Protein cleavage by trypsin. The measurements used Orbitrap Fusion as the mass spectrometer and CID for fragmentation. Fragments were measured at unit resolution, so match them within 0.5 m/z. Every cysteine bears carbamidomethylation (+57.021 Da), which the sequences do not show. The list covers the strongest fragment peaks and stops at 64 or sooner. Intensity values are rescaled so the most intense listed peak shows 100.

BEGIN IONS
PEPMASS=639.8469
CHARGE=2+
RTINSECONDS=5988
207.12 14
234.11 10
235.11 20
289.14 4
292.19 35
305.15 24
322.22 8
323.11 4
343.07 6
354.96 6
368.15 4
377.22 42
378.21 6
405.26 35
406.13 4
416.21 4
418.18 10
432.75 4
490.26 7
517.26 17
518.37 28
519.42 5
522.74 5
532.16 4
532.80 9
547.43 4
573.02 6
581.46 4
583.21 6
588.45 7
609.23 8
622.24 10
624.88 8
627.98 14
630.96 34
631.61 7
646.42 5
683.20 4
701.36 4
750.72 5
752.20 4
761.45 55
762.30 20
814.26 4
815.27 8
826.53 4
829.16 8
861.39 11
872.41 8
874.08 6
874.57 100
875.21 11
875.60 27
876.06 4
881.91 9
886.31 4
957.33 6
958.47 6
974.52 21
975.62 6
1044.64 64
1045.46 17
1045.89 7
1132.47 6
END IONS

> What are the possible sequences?
AYGIIDEVLASK
Estimated confidence: 99%

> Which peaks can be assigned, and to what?
a2+ 207.12, y2+ 234.11, b2+ 235.11, b3+ 292.19, y3+ 305.15, a4+ 377.22, b4+ 405.26, b4+ M+1 406.13, y4+ 418.18, a5+ 490.26, y5+ 517.26, b5+ 518.37, b5+ M+1 519.42, precursor-H2O++ 630.96, y6+ 646.42, y7+ 761.45, b8+ 861.39, y8+ 874.57, b9+ 974.52, b9+ M+1 975.62, y10+ 1044.64, b11+ 1132.47

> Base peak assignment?
That's y8+ at m/z 874.57, in other words the last 8 residues (IDEVLASK), charge 1+.

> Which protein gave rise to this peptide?
ATP-dependent Clp protease proteolytic subunit (AB1Y20_013127, A0AB34IKN6), residues 256 to 267.

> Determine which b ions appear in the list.
b2, b3, b4, b5, b8, b9 and b11.